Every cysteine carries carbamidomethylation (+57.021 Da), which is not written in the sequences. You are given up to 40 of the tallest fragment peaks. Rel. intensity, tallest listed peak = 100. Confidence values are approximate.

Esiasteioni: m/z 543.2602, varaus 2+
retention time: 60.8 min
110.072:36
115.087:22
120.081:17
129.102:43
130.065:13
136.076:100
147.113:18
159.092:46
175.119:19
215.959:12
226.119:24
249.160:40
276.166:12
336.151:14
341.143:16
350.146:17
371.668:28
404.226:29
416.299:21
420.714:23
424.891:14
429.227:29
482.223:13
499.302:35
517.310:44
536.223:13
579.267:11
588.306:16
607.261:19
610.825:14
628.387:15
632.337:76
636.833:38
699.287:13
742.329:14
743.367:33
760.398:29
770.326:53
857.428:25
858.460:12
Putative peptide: QPDHGQFTR [90%]
Chemical formula: C46H68N16O15
Intensity explained: 12%
Bond coverage: 4 of 8
Taxon: Mus musculus
Neutral mass: 1084.506 Da
Assignments: 110.072 -> immonium H; 120.081 -> immonium F; 175.119 -> y1+; 226.119 -> b2+; 276.166 -> y2+; 341.143 -> b3+
Likely co-fragmented peptide: APDHWYPQDLQTR (3+, m/z 542.93): 404.226 -> y3+; 517.310 -> y4+; 607.261 -> b5+; 632.337 -> y5+; 760.398 -> y6+; 770.326 -> b6+

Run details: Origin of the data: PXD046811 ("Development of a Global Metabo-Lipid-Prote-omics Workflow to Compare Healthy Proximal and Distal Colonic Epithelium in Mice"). The biological source of the sample is Mus musculus. Sample conditions: genotype: wild type; health: healthy. Peptides were produced with trypsin as the protease. Fragmentation by HCD; spectra measured on Q Exactive HF-X.